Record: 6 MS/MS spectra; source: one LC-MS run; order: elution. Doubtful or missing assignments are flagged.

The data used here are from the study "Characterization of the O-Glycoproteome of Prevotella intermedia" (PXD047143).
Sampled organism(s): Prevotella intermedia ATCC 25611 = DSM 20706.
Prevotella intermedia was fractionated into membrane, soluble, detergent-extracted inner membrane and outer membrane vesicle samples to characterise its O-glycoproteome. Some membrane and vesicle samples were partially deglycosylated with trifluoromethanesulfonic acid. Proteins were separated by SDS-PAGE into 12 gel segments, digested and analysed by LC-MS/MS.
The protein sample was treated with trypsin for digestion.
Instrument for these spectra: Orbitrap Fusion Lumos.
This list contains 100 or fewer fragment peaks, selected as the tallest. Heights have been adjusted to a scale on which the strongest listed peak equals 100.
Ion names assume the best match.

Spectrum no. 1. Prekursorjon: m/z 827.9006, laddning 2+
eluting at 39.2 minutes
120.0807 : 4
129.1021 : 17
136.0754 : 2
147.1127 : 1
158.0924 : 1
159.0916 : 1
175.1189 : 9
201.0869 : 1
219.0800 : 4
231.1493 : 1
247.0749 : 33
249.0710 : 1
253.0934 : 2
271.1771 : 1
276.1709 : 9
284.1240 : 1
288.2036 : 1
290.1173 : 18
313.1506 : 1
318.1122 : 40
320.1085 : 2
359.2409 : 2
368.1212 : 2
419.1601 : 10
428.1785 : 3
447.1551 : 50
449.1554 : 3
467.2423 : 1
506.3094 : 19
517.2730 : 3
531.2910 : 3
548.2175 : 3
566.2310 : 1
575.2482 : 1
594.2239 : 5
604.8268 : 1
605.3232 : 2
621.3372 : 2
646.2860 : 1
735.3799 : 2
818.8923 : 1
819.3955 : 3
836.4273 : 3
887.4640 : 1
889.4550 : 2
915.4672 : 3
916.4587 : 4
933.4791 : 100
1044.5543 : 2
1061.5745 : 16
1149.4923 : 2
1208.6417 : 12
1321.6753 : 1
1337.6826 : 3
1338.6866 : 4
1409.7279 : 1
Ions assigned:
175.1189	y_1
288.2036	y_2
359.2409	y_3
506.3094	y_4
621.3372	y_5
735.3799	y_6
836.4273	y_7
933.4791	y_8
467.2423	y_8^2+
1061.5745	y_9
531.2910	y_9^2+
1208.6417	y_10
604.8268	y_10^2+
1337.6826	y_11
247.0749	b_2
318.1122	b_3
447.1551	b_4
594.2239	b_5
1149.4923	b_10
575.2482	b_10^2+
158.0924	y_1-17
271.1771	y_2-17
915.4672	y_8-18
916.4587	y_8-17
1044.5543	y_9-17
219.0800	a_2
290.1173	a_3
419.1601	a_4
566.2310	a_5
818.8923	parent-18^2+
201.0869	internal AE
276.1709	internal FK
313.1506	internal PTN
428.1785	internal PTND
646.2860	internal PTNDFA
120.0807	imm. F
605.3232	y_10^2+ M+1
1338.6866	y_11 M+1
Best match: (+42.01)-M(+15.99)GAEFKPTNDFALR (prob. 90%)

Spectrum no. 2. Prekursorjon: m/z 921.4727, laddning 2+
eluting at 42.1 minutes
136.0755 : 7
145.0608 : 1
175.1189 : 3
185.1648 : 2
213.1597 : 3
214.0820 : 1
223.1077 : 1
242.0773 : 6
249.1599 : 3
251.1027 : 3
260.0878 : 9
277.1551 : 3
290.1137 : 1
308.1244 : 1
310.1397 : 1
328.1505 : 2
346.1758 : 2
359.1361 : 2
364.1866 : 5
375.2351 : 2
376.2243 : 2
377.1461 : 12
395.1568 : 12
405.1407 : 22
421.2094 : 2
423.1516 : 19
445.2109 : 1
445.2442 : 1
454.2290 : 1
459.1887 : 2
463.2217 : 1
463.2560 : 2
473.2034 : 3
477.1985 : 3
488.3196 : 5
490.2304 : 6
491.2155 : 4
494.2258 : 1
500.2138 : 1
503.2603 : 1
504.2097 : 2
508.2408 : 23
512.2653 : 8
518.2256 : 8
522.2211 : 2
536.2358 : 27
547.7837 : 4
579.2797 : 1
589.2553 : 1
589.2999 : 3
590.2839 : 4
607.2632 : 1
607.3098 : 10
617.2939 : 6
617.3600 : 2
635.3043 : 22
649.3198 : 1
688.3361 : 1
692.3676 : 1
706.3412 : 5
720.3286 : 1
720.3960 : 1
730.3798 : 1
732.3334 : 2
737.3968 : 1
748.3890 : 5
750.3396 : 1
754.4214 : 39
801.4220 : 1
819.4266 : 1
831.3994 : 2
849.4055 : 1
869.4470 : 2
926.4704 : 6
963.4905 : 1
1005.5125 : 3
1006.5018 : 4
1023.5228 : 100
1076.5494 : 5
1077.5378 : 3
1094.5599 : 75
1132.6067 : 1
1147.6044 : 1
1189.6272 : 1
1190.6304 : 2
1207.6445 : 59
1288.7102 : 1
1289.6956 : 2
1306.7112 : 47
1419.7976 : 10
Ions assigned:
175.1189	y_1
375.2351	y_3
488.3196	y_4
617.3600	y_5
754.4214	y_6
869.4470	y_7
926.4704	y_8
1023.5228	y_9
512.2653	y_9^2+
1094.5599	y_10
547.7837	y_10^2+
1207.6445	y_11
1306.7112	y_12
1419.7976	y_13
260.0878	b_3
423.1516	b_4
536.2358	b_5
635.3043	b_6
748.3890	b_7
819.4266	b_8
737.3968	y_6-17
1005.5125	y_9-18
1006.5018	y_9-17
503.2603	y_9-18^2+
1076.5494	y_10-18
1077.5378	y_10-17
1189.6272	y_11-18
1288.7102	y_12-18
1289.6956	y_12-17
242.0773	b_3-18
405.1407	b_4-18
518.2256	b_5-18
617.2939	b_6-18
730.3798	b_7-18
801.4220	b_8-18
145.0608	a_2
395.1568	a_4
508.2408	a_5
607.3098	a_6
720.3960	a_7
185.1648	internal IV-28
213.1597	internal IV
223.1077	internal SY-28
249.1599	internal YI-28
251.1027	internal SY
277.1551	internal YI
290.1137	internal GSY-18
308.1244	internal GSY
346.1758	internal SYI-18
364.1866	internal SYI
376.2243	internal YIV
421.2094	internal GSYI
463.2560	internal SYIV
136.0755	imm. Y
1190.6304	y_11-18 M+1
Best match: N(+0.98)GSYIVIAPGDHELTVR (prob. 99%)

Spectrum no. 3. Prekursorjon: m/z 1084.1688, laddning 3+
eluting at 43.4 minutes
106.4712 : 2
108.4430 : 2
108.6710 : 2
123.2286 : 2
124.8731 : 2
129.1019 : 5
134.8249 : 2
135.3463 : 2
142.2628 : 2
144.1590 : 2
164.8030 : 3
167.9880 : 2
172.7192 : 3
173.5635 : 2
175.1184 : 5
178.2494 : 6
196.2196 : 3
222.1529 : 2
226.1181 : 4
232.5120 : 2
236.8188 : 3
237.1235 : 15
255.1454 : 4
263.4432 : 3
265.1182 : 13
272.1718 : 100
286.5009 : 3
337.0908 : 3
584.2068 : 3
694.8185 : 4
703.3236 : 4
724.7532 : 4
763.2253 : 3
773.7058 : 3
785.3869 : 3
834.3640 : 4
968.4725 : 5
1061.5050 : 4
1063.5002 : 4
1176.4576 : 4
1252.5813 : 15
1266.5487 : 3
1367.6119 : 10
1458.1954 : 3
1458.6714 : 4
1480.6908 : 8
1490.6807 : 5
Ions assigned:
175.1184	y_1
272.1718	y_2
703.3236	y_6
834.3640	y_7
1252.5813	y_11
1367.6119	y_12
1480.6908	y_13
265.1182	b_2
255.1454	y_2-17
237.1235	a_2
226.1181	internal PQ
Best match: TYTPQSFRDEVM(+15.99)GNKLN(+0.98)GTFIMAMNDPR (prob. 85%); alternatively anything else (prob. 15%)

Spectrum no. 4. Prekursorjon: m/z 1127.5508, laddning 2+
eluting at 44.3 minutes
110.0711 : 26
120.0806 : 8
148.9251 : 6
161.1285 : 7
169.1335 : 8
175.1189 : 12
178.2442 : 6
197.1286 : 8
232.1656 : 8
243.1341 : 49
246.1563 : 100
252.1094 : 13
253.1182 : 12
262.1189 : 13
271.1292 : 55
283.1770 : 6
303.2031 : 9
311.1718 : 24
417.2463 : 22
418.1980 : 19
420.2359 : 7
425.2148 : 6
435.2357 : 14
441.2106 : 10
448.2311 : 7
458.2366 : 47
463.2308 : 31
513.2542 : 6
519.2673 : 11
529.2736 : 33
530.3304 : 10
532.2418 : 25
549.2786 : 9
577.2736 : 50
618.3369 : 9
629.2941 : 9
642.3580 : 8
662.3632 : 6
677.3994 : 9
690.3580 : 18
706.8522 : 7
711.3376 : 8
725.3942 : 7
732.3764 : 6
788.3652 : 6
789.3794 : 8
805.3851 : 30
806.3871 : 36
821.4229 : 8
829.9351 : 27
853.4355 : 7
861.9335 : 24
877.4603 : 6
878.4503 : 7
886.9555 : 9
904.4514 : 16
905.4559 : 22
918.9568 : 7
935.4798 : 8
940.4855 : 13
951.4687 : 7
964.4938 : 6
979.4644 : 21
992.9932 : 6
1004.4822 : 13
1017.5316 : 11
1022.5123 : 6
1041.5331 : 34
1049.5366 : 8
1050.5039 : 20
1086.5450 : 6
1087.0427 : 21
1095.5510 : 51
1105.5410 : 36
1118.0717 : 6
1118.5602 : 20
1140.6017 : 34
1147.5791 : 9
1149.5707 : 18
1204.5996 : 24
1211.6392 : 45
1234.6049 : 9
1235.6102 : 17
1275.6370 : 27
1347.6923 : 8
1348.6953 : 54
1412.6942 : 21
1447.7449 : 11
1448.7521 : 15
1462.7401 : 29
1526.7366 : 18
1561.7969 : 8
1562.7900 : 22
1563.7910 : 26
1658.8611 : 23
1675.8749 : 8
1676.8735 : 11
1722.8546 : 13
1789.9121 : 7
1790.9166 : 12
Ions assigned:
175.1189	y_1
246.1563	y_2
458.2366	y_4
529.2736	y_5
642.3580	y_6
1004.4822	y_9
1105.5410	y_10
1204.5996	y_11
1275.6370	y_12
1412.6942	y_13
706.8522	y_13^2+
1526.7366	y_14
1722.8546	y_16
861.9335	y_16^2+
918.9568	y_17^2+
271.1292	b_2
418.1980	b_3
532.2418	b_4
629.2941	b_5
979.4644	b_8
1050.5039	b_9
1149.5707	b_10
441.2106	y_4-17
725.3942	y_7-64
940.4855	y_9-64
1041.5331	y_10-64
1140.6017	y_11-64
1211.6392	y_12-64
1348.6953	y_13-64
1462.7401	y_14-64
1658.8611	y_16-64
829.9351	y_16-64^2+
886.9555	y_17-64^2+
253.1182	b_2-18
711.3376	b_6-17
243.1341	a_2
951.4687	a_8
1022.5123	a_9
1095.5510	parent-64^2+
169.1335	internal PV-28
197.1286	internal PV
252.1094	internal NH
262.1189	internal FN
311.1718	internal NPV
425.2148	internal NPVN
448.2311	internal PVNH
519.2673	internal PVNHA
618.3369	internal PVNHAV
110.0711	imm. H
120.0806	imm. F
Best match: (+42.01)-DIFNPVNHAVTSQM(+15.99)IAPDAR (prob. 75%); alternatively anything else (prob. 25%)

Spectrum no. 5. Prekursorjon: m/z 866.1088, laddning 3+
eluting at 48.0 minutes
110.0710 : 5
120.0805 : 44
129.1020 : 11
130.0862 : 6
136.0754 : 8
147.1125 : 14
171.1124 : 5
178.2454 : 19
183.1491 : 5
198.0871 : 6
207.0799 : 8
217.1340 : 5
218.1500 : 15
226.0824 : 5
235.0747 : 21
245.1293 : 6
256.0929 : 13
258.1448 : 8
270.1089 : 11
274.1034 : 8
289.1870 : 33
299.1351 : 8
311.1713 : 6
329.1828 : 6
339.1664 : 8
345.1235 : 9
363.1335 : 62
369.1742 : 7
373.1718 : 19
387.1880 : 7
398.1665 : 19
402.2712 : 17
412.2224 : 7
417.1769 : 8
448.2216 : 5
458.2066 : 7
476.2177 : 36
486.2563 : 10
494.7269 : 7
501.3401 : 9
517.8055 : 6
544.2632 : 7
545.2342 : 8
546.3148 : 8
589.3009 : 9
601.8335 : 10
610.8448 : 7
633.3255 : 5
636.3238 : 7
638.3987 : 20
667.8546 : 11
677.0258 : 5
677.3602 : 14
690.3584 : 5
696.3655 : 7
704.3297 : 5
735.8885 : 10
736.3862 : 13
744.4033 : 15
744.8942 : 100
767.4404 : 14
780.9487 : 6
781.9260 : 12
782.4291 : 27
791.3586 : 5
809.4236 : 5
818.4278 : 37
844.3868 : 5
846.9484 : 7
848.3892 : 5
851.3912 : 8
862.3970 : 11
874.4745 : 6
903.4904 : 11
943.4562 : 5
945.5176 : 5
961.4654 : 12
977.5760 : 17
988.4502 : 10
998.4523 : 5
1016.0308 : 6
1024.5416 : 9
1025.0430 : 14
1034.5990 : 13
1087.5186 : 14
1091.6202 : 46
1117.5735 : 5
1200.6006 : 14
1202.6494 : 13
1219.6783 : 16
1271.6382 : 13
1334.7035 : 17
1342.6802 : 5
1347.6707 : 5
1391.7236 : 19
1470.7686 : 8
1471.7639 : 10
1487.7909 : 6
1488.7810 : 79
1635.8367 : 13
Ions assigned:
147.1125	y_1
218.1500	y_2
289.1870	y_3
402.2712	y_4
501.3401	y_5
638.3987	y_6
767.4404	y_7
977.5760	y_9
1034.5990	y_10
517.8055	y_10^2+
1091.6202	y_11
546.3148	y_11^2+
1219.6783	y_12
1334.7035	y_13
667.8546	y_13^2+
1391.7236	y_14
696.3655	y_14^2+
1488.7810	y_15
744.8942	y_15^2+
1635.8367	y_16
818.4278	y_16^2+
235.0747	b_2
363.1335	b_3
476.2177	b_4
589.3009	b_5
704.3297	b_6
791.3586	b_7
862.3970	b_8
961.4654	b_9
129.1020	y_1-18
130.0862	y_1-17
1202.6494	y_12-17
601.8335	y_12-17^2+
1470.7686	y_15-18
1471.7639	y_15-17
735.8885	y_15-18^2+
736.3862	y_15-17^2+
809.4236	y_16-18^2+
299.1351	b_3-64
345.1235	b_3-18
458.2066	b_4-18
844.3868	b_8-18
943.4562	b_9-18
207.0799	a_2
448.2216	a_4
171.1124	internal AV
217.1340	internal FP-28
245.1293	internal FP
256.0929	internal DSA-18
258.1448	internal SAV
270.1089	internal PGN(+0.98)
274.1034	internal DSA
311.1713	internal SQL-18
329.1828	internal SQL
373.1718	internal DSAV
387.1880	internal LDSA
398.1665	internal PGN(+0.98)Q
417.1769	internal FPGN(+0.98)
110.0710	imm. H
120.0805	imm. F
Best match: M(+15.99)SQLLDSAVFPGN(+0.98)QGGPLEHVIAAK (prob. 98%)

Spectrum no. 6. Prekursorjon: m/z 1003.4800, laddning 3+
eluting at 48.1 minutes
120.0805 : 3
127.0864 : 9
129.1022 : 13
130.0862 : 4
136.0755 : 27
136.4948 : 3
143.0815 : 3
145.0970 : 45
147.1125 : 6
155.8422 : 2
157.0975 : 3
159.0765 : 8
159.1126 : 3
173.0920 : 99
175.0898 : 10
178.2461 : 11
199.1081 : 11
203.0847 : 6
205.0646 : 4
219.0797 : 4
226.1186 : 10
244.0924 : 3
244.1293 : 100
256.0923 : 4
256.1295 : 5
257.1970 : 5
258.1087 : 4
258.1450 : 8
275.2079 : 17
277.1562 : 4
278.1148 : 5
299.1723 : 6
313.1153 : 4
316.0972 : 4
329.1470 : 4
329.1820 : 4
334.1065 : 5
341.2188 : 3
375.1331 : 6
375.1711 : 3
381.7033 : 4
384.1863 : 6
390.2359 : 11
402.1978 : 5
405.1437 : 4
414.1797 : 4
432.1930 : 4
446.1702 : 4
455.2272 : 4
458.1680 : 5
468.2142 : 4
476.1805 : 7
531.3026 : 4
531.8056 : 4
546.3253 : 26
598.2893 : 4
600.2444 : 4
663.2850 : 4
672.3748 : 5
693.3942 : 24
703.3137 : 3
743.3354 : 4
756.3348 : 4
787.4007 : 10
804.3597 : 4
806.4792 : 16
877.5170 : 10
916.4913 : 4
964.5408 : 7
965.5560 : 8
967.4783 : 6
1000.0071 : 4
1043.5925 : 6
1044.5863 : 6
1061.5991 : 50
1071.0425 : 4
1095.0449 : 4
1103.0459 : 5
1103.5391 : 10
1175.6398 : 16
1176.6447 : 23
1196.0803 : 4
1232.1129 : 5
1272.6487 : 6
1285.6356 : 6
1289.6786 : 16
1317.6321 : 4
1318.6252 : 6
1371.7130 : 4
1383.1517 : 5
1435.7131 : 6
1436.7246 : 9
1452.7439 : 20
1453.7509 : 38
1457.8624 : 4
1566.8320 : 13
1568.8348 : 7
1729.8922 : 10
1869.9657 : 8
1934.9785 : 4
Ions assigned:
147.1125	y_1
275.2079	y_2
390.2359	y_3
546.3253	y_5
693.3942	y_6
806.4792	y_7
877.5170	y_8
964.5408	y_9
1061.5991	y_10
531.3026	y_10^2+
1175.6398	y_11
1453.7509	y_13
1566.8320	y_14
1729.8922	y_15
967.4783	y_17^2+
1103.0459	y_20^2+
1196.0803	y_22^2+
173.0920	b_2
244.1293	b_3
375.1711	b_4
432.1930	b_5
129.1022	y_1-18
130.0862	y_1-17
257.1970	y_2-18
1043.5925	y_10-18
1044.5863	y_10-17
1272.6487	y_12-18
1435.7131	y_13-18
1436.7246	y_13-17
226.1186	b_3-18
414.1797	b_5-18
600.2444	b_7-17
145.0970	a_2
143.0815	internal AA
157.0975	internal GV
159.0765	internal AS
175.0898	internal AM-28
203.0847	internal AM
205.0646	internal GM(+15.99)
256.1295	internal PSA
258.1087	internal AEG
258.1450	internal ASV
277.1562	internal YL
316.0972	internal EGM(+15.99)-18
329.1470	internal AAEG
329.1820	internal ASVA
334.1065	internal EGM(+15.99)
405.1437	internal AEGM(+15.99)
120.0805	imm. F
136.0755	imm. Y
531.8056	y_10^2+ M+1
1103.5391	y_20^2+ M+1
1176.6447	y_11 M+1
Best match: TAAMGNASVAAEGM(+15.99)YLYN(+0.98)NPSALFGVDKK at M+1 (prob. 55%); alternatively TAAMGNASVAAEGM(+15.99)YLYNN(+0.98)PSALFGVDKK at M+1 (prob. 25%); alternatively TAAMGN(+0.98)ASVAAEGM(+15.99)YLYNNPSALFGVDKK at M+1 (prob. 10%)